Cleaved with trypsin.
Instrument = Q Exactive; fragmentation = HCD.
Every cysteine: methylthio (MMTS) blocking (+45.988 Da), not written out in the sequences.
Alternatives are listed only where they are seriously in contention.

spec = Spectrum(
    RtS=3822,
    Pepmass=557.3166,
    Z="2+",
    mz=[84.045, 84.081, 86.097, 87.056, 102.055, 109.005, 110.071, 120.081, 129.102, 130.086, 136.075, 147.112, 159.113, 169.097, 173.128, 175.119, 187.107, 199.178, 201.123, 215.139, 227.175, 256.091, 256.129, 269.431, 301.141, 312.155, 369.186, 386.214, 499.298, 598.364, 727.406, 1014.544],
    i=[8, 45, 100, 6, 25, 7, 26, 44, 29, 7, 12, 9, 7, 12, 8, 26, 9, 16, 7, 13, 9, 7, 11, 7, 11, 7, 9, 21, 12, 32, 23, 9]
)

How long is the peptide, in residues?
The peptide is 10 residues long.

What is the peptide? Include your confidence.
{"VSSLEVLPNR": "99%"}

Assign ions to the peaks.
m/z 86.097: imm L/I
m/z 598.364: y5
m/z 175.119: y1
m/z 102.055: imm E
m/z 727.406: y6
m/z 386.214: y3
m/z 499.298: y4
m/z 169.097: b2-H2O
m/z 256.129: b3-H2O
m/z 1014.544: y9
m/z 187.107: b2
m/z 369.186: y3-NH3
m/z 84.045: imm E-H2O
m/z 173.128: int(SL-CO)
m/z 201.123: int(SL)
m/z 159.113: a2
m/z 87.056: imm N

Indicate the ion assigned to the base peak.
m/z 86.097 is imm L/I: the immonium ion of leucine or isoleucine.

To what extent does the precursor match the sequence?
The theoretical value, m/z 557.3168, yields a relative error of -0.3 ppm.